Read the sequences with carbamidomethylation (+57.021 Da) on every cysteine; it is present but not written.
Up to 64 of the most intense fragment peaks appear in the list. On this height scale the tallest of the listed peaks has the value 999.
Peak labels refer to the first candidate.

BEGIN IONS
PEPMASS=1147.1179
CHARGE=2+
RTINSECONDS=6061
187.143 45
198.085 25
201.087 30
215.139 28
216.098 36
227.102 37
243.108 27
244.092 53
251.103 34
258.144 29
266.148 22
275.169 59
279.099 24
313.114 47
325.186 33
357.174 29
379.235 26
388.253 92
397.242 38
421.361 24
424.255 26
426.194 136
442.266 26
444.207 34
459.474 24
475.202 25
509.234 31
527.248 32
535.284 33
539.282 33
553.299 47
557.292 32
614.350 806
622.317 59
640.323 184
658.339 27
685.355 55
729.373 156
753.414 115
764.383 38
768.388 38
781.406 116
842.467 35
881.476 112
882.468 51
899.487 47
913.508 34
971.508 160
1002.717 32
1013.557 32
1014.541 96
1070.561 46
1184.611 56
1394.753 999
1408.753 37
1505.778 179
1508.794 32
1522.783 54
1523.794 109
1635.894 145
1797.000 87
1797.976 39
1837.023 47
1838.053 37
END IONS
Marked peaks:
* 275.17 = y2
* 388.25 = y3
* 614.35 = y5
* 729.37 = y6
* 842.47 = y7
* 971.51 = y8
* 1070.56 = y9
* 1184.61 = y10
* 1394.75 = y12
* 1522.78 = y13
* 1635.89 = y14
* 215.14 = b2
* 658.34 = b6
* 899.49 = b8
* 258.14 = y2-NH3
* 1505.78 = y13-NH3
* 527.25 = b5-H2O
* 640.32 = b6-H2O
* 753.41 = b7-H2O
* 881.48 = b8-H2O
* 882.47 = b8-NH3
* 187.14 = a2
* 198.09 = int(QS-H2O)
* 216.10 = int(QS)
* 227.10 = int(PE)
* 244.09 = int(N(+0.98)Q)
* 325.19 = int(PLN)
* 357.17 = int(IN(+0.98)Q)
* 424.26 = int(PLNV)
* 442.27 = int(QSLL)
* 444.21 = int(IN(+0.98)QS)
* 553.30 = int(PLNVE)
Suggested sequence: TIN(+0.98)QSLLQPLNVEIDPEIQK (about even, 60%); else TINQ(+0.98)SLLQPLNVEIDPEIQK (about even, 40%)
The site of the modification is ambiguous.
Precursor neutral mass: 2292.221 Da

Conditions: Taxon: Homo sapiens. Recorded for this sample: method: label-free. The fragmentation method was HCD.